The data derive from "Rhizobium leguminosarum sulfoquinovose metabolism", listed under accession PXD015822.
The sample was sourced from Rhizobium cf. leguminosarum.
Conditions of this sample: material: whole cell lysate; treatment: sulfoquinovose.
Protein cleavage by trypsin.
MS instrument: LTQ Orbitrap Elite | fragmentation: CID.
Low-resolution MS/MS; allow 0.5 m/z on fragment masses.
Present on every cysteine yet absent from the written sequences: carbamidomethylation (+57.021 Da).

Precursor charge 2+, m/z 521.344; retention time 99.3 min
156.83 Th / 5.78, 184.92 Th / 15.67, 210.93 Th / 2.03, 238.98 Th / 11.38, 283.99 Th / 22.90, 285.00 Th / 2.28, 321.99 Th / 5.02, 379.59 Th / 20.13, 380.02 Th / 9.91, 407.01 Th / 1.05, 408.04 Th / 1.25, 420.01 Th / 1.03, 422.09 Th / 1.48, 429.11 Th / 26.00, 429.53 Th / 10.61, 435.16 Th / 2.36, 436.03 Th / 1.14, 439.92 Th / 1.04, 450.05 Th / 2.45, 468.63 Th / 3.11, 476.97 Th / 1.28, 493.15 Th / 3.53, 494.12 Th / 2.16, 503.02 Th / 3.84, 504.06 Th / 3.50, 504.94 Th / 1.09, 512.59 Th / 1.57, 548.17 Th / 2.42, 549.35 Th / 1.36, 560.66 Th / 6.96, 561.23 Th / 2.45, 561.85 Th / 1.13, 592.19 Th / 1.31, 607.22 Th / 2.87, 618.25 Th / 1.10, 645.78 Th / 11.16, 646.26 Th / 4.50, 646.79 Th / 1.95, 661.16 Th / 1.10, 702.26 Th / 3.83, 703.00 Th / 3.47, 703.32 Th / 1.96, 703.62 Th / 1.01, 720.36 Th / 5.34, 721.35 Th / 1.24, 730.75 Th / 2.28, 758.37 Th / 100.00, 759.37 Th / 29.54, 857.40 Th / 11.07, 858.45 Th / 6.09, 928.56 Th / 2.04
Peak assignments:
m/z 321.99: y2
m/z 435.16: y3
m/z 548.17: y4
m/z 758.37: y6
m/z 379.59: y6(2+)
m/z 857.40: y7
m/z 429.11: y7(2+)
m/z 928.56: y8
m/z 184.92: b2
m/z 283.99: b3
m/z 494.12: b5
m/z 607.22: b6
m/z 720.36: b7
m/z 702.26: b7-H2O
m/z 721.35: b7 13C
m/z 759.37: y6 13C
m/z 858.45: y7 13C
Rank 1: IAVPLLLFR
How sure: high, 99%
Monoisotopic mass: 1040.6746 Da
Residues the ladder does not order: P4-L5, F8-R9